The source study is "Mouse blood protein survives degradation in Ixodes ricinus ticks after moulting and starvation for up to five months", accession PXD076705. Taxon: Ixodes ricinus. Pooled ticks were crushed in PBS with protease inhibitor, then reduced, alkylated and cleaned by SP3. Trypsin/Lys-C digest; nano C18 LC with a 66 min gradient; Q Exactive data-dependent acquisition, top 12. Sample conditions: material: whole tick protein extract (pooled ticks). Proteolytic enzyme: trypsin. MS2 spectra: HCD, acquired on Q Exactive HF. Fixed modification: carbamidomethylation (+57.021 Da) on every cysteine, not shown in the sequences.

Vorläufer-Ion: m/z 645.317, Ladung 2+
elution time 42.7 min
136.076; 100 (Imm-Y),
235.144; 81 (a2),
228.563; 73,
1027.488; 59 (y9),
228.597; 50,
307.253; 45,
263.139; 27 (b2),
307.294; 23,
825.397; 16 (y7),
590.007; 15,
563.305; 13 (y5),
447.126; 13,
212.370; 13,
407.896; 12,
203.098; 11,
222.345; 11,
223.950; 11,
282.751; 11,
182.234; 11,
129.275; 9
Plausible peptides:
#1 YVTTFDLSTDK [90%]
Chemical formula: C58H88N12O21
Share of listed intensity explained: 49%
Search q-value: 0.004
Observed mass: 1288.619 Da
Residues whose order the peaks leave open: Y1-V2, F5-D6, L7-K11